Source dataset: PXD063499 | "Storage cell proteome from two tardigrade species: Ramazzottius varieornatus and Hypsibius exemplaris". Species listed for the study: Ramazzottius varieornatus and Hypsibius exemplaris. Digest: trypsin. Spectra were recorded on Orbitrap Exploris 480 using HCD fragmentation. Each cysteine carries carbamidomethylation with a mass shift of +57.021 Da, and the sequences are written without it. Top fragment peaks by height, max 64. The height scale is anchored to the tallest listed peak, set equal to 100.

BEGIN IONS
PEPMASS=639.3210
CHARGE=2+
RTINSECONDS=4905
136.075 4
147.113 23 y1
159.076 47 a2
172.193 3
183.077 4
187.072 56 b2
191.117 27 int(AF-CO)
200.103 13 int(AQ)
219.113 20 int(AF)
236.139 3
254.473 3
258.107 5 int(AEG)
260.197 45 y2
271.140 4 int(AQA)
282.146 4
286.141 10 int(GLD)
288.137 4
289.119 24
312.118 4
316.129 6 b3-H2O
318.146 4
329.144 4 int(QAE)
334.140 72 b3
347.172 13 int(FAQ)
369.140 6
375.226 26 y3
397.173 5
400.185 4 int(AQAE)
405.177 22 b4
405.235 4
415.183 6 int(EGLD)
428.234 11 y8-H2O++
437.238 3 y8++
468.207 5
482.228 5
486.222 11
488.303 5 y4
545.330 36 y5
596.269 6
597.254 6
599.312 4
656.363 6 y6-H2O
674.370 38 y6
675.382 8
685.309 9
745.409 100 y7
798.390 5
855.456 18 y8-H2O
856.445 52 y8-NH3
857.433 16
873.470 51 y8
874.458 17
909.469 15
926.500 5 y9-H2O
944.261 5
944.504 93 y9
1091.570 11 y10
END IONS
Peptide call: DAFAQAEGLDIK, probability 0.99
Modifications: none
Cleavages seen: 10 of 11
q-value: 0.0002
Protein match: Minor histocompatibility antigen H13 (RvY_16762-1, A0A1D1W0B6)
Residues: 25-36
Organism: Ramazzottius varieornatus
Neutral mass: 1276.627 Da